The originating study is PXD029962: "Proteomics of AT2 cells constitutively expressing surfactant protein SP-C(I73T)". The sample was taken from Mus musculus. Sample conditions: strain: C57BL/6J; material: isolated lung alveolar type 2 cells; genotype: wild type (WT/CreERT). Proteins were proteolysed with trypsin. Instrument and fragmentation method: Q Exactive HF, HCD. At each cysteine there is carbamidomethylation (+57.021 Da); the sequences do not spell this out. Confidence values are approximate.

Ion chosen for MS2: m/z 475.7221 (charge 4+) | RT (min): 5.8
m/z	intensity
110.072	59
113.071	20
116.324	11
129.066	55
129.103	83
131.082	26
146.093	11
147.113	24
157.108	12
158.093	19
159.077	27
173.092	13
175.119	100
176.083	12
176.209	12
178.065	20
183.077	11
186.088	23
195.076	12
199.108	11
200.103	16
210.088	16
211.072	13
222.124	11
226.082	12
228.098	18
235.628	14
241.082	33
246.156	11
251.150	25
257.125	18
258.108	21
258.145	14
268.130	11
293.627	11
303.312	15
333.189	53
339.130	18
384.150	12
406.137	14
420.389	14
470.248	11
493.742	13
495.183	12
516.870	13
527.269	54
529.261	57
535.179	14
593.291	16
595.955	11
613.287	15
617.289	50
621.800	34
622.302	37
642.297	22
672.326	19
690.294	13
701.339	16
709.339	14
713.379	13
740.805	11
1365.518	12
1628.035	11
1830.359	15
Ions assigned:
175.119 y1
246.156 y2
333.189 y3
470.248 y4
235.628 y4++
527.269 y5
642.297 y6
493.742 y9++
529.261 y10++
593.291 y11++
621.800 y12++
672.326 y13++
129.066 b2
257.125 b3
157.108 y1-H2O
158.093 y1-NH3
613.287 y12-NH3++
131.082 int(GT-CO)
159.077 int(GT)
173.092 int(AT)
186.088 int(GQ)
200.103 int(AQ)
258.108 int(QE)
110.072 Imm-H
622.302 y12++ 13C
Interpretation: GAQENGTGQATSRN[Deamidated]GHSAR
Probability correct: 98%
Modified residues: deamidation on N14; Formula: C72H118N30O31; Intensity explained: 53%; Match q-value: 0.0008; Protein's organism: Mus musculus; Neutral mass: 1898.859 Da